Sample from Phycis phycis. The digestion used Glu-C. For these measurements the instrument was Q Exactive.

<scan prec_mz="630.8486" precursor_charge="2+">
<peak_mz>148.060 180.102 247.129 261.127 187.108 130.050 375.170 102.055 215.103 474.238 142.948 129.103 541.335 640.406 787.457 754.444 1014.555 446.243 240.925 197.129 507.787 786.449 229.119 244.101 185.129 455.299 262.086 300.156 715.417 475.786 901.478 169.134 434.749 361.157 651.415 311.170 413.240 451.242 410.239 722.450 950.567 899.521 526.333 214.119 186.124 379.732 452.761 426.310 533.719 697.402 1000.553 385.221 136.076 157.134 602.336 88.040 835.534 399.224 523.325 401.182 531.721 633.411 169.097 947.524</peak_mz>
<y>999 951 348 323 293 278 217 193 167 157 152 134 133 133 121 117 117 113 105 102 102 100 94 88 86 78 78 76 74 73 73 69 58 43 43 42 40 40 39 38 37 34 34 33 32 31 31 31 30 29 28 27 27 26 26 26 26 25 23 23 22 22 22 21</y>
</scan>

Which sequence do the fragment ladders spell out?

The neutral mass calculated from the precursor m/z 630.8486 and charge 2+ is 1259.683 Da.

Beginning at water plus a proton (19.018), read the y ions from the C-terminus:
y1 148.060: +129.042 = E
y2 247.129: +99.069 = V
y? 787.457: +540.328 = a gap, left open
Gap between the last y ion and the whole peptide (MH+): 473.23 = a gap, left open

From a start of one proton (1.007), the b ions read from the N-terminal end:
b2 261.127: +260.120 = a gap consistent with L/I + M(+15.99), or P + Y
b3 375.170: +114.043 = N
b4 474.238: +99.068 = V
b5 602.336: +128.098 = K
b6 715.417: +113.081 = L/I
b7 786.449: +71.032 = A

From b 786.449, y 247.129 and the neutral mass: 228.12 = a gap consistent with D + L/I, or E + V

Putting the steps together: [260.120]NVKLA[228.12]VE. This is not a full sequence. Read L as L or I.

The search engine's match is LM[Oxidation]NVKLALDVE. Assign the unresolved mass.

- LM[Oxidation]: calculated 260.119, observed 260.120
- LD: calculated 228.111, observed 228.12
Its calculated mass is 1259.680 Da, and the precursor gives 1259.683.

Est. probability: 0.99
Annotated peaks: 88.040 = Imm-D | 102.055 = Imm-E | 130.050 = y1-H2O | 148.060 = y1 | 157.134 = internal-LA-CO | 185.129 = internal-LA | 186.124 = internal-NV-CO | 187.108 = internal-DV-CO | 197.129 = b2-CH4SO | 214.119 = internal-NV | 215.103 = internal-DV | 229.119 = y2-H2O | 247.129 = y2 | 261.127 = b2 | 262.086 = internal-M[Oxidation]N | 300.156 = internal-ALD | 311.170 = b3-CH4SO | 361.157 = internal-M[Oxidation]NV | 375.170 = b3 | 385.221 = b7-NH3(2+) | 399.224 = internal-ALDV | 410.239 = b4-CH4SO | 413.240 = internal-LALD | 426.310 = internal-KLAL | 446.243 = a4 | 455.299 = internal-NVKL | 474.238 = b4 | 507.787 = b9(2+) | 602.336 = b5 | 651.415 = b6-CH4SO | 697.402 = b6-H2O | 715.417 = b6 | 722.450 = b7-CH4SO | 786.449 = b7 | 787.457 = y7 | 835.534 = b8-CH4SO | 950.567 = b9-CH4SO